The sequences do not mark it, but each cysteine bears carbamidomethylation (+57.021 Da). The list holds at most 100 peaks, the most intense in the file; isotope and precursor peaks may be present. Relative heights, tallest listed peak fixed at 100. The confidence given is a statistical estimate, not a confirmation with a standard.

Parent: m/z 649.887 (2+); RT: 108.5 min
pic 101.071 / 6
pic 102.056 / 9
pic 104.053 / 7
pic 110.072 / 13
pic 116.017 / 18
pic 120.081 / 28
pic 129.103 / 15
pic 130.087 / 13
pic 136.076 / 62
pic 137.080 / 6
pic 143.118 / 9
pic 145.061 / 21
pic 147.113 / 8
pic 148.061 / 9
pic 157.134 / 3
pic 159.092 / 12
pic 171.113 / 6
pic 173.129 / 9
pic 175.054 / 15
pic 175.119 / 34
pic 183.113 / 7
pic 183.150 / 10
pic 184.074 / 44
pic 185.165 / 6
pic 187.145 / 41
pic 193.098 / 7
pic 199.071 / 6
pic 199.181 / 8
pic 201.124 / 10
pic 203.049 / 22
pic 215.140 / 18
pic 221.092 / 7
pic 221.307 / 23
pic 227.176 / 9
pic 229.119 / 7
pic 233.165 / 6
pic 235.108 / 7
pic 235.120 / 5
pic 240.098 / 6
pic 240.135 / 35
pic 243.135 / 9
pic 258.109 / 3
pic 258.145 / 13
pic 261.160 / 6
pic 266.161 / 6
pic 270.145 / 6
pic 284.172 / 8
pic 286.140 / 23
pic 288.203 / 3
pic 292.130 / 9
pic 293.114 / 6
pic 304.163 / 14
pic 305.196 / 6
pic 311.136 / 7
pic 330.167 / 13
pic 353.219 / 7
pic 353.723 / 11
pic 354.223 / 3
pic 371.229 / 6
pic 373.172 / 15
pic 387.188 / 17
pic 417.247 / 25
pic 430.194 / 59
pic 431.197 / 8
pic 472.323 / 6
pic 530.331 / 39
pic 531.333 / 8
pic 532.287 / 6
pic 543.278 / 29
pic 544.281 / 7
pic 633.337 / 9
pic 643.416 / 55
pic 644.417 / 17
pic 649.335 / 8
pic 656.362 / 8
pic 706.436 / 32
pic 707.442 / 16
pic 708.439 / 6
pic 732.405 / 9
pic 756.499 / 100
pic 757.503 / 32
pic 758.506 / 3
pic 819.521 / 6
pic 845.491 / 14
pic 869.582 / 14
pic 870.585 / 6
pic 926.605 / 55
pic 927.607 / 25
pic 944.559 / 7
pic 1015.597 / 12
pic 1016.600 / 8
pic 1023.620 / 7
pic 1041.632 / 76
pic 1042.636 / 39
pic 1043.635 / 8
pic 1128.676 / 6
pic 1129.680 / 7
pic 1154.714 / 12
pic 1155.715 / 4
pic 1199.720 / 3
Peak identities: y6 = 756.499 | y9 = 1041.632 | b4 = 430.194 | y5 = 643.416 | y8 = 926.605 | y4 = 530.331 | y9 iso1 = 1042.636 | b2-18 = 240.135 | y1 = 175.119 | y6 iso1 = 757.503 | b5 = 543.278 | y8 iso1 = 927.607 | y3 = 417.247 | int IDG = 286.140 | b1 = 145.061 | int IE-28 = 215.140 | y5 iso1 = 644.417 | b3 = 373.172 | y7 = 869.582 | y2 = 304.163 | b2 = 258.145 | y10 = 1154.714 | int ID-28 = 201.124 | int IE = 243.135 | imm E = 102.056 | int GI-28 = 143.118 | int IL = 227.176 | y9 iso2 = 1043.635 | int IL-28 = 199.181 | y4 iso1 = 531.333 | b6 = 656.362 | b4 iso1 = 431.197 | int ID = 229.119 | y9-18 = 1023.620 | b5 iso1 = 544.281 | int GI = 171.113 | y7 iso1 = 870.585 | y10 iso1 = 1155.715 | y6 iso2 = 758.506
Sequence: (carb)-TIDGILLLIER, confident, 99%
Modifications: carbamylation on the N-terminus
Elemental formula: C58H103N15O18
Calculated mass: 1297.7606 Da

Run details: The biological source of the sample is Homo sapiens. Experimental condition: material: bladder tissue; method: LC-MS/MS, Q Exactive HF. Enzyme used for proteolysis: trypsin. Fragmentation by HCD.